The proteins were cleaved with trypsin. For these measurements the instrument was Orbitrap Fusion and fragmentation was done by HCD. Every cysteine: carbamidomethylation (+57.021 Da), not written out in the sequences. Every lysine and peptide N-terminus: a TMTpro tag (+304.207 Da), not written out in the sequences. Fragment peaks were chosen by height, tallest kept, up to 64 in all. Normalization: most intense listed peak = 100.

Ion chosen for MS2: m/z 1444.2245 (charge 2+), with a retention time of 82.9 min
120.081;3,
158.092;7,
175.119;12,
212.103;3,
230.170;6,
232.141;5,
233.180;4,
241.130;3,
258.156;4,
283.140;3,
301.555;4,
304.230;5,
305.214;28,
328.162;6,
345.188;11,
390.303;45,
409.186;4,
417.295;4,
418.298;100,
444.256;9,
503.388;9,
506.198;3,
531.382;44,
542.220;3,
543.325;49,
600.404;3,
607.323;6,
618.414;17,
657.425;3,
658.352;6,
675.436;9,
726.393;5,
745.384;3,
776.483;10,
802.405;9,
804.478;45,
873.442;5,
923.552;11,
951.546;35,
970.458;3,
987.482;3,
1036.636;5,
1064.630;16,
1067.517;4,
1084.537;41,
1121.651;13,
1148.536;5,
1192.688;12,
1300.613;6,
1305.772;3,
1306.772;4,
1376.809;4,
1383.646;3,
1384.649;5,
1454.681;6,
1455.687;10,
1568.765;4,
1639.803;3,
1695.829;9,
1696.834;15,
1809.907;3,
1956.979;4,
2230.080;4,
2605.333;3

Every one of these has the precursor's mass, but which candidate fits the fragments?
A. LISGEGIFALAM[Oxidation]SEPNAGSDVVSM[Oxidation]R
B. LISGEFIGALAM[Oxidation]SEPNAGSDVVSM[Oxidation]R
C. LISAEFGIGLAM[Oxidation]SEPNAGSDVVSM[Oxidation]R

B (LISGEFIGALAM[Oxidation]SEPNAGSDVVSM[Oxidation]R). Tally of matched b and y ions: 13 for A, 15 for B and 10 for C.

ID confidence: 99%
Interpreted peaks:
120.081 imm. F
158.092 y1-17
175.119 y1
212.103 internal-PN
258.156 y2-64
283.140 internal-PNA
305.214 intact tag
345.188 y3-64
390.303 a1
409.186 y3
418.298 b1
444.256 y4-64
503.388 a2
531.382 b2
542.220 internal-PNAGSD
543.325 y5-64
600.404 b3-18
607.323 y5
618.414 b3
657.425 b4-18
658.352 y6-64
675.436 b4
745.384 y7-64
776.483 a5
802.405 y8-64
804.478 b5
873.442 y9-64
923.552 a6
951.546 b6
987.482 y10-64
1036.636 a7
1064.630 b7
1084.537 y11-64
1121.651 b8
1148.536 y11
1192.688 b9
1300.613 y13-64
1305.772 b10
1306.772 b10+i
1376.809 b11